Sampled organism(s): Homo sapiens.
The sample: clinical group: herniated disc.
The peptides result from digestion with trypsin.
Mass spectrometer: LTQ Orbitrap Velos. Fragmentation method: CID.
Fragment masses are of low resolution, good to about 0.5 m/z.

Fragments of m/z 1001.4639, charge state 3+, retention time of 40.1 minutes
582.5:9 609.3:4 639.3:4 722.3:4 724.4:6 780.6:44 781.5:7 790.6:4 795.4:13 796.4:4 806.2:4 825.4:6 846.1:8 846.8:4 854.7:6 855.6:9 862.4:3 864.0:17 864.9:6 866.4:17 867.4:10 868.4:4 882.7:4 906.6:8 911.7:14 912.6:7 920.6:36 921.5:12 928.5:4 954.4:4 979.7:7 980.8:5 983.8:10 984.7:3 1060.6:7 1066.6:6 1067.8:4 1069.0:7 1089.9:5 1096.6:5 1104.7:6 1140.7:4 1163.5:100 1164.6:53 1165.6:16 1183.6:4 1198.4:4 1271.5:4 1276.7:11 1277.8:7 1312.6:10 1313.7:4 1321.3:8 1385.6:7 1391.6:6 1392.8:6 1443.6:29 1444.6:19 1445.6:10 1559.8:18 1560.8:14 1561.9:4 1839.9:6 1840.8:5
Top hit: SHC(+57.02)IAE(+14.02)VE(+14.02)NDEMPADLPSLAADFVESK
Assignment confidence: 70%
Also possible: SHC(+57.02)IAE(+14.02)VEND(+14.02)EMPADLPSLAADFVESK, probability 5%; another sequence or form, probability 25%
The site of the modification is ambiguous.
Measured neutral mass: 3001.370 Da
Interpreted peaks (first sequence): 582.5 y(11) 2+, 609.3 y(5), 722.3 b(12) 2+, 724.4 y(6), 780.6 y(15) 2+, 795.4 y(7), 796.4 y(7) 13C, 846.1 y(16) 2+, 864.0 b(15) 2+, 866.4 y(8), 867.4 y(8) 13C, 911.7 b(16)-H2O 2+ or b(16)-NH3 2+, 920.6 b(16) 2+, 954.4 b(8), 1066.6 y(10), 1069.0 b(19) 2+, 1096.6 y(20) 2+, 1104.7 b(20) 2+, 1163.5 y(11), 1164.6 y(11) 13C, 1183.6 b(10), 1276.7 y(12), 1277.8 y(12) 13C, 1312.6 b(11), 1313.7 b(11) 13C, 1391.6 y(13), 1392.8 y(13) 13C, 1443.6 b(12), 1444.6 b(12) 13C, 1559.8 y(15), 1560.8 y(15) 13C, 1839.9 b(16), 1840.8 b(16) 13C